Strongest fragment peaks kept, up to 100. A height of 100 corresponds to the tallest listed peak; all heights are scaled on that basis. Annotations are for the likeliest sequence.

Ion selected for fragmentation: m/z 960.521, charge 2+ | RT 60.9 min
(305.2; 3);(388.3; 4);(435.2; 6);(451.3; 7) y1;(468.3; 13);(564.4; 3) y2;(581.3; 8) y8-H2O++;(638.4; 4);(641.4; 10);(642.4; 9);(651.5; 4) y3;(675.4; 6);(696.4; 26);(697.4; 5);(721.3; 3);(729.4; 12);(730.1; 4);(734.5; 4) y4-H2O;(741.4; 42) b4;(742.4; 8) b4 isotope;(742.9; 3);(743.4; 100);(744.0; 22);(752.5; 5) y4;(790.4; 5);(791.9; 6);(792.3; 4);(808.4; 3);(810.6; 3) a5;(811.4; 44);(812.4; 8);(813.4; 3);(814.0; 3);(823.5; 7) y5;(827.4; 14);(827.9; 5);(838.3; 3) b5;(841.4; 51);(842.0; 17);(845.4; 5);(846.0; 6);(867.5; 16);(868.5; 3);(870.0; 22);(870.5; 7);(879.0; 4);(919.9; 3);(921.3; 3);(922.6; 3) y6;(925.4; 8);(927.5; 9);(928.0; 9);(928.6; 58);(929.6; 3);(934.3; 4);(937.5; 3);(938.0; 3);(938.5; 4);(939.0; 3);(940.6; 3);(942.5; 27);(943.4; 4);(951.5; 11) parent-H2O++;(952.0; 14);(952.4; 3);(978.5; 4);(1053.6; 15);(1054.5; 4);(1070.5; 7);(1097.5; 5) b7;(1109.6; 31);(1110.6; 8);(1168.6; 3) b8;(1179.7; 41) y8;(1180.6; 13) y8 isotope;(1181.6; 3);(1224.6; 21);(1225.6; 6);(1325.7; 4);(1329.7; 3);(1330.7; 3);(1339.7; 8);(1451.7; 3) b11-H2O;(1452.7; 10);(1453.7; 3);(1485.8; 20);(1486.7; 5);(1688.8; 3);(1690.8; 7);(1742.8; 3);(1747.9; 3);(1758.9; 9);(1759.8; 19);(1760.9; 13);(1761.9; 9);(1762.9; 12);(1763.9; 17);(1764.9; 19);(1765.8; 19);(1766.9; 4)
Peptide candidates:
  (tmtpro)-GYTDPC(cam)VATSLK(tmtpro) 90%
Modified residues: a TMTpro tag on the N-terminus, carbamidomethylation on C6 and a TMTpro tag on K12; Molecular formula: C72[13C]14H140N16[15N]4O26S; Matched intensity: 16%; Organism: Homo sapiens; Precursor neutral mass: 1919.027 Da; Stretches of unproven order: G1-D4

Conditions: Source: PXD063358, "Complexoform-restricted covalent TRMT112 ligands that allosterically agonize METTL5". This one is from Homo sapiens. Chemical proteomic (activity-based protein profiling) study of bicyclopyrrolidine acrylamide stereoprobes to find proteins they engage stereoselectively in human cancer cells, leading to a TRMT112 ligand that acts only in the METTL5 complex. These runs are fractions of one TMT multiplex from protein-directed ABPP in Ramos cells pretreated with non-alkyne competitors or DMSO and then with stereomatched alkyne probes. Experimental condition: strain: Ramos; material: cells; extract: streptavidin enrichment of probe-labelled proteins (protein-directed ABPP); method: TMT multiplex, MS3, Orbitrap; multiplexed conditions: DMSO or competitors FWG-1A, FWG-1B, FWG-2A, FWG-2B (50 µM, 3 h) followed by alkyne probes FWG-3A, FWG-3B, FWG-4A, FWG-4B (10 µM, 1 h); fraction: 07. Cleavage enzyme: trypsin. Ions fragmented via CID. Fragment m/z values are accurate only to about 0.5.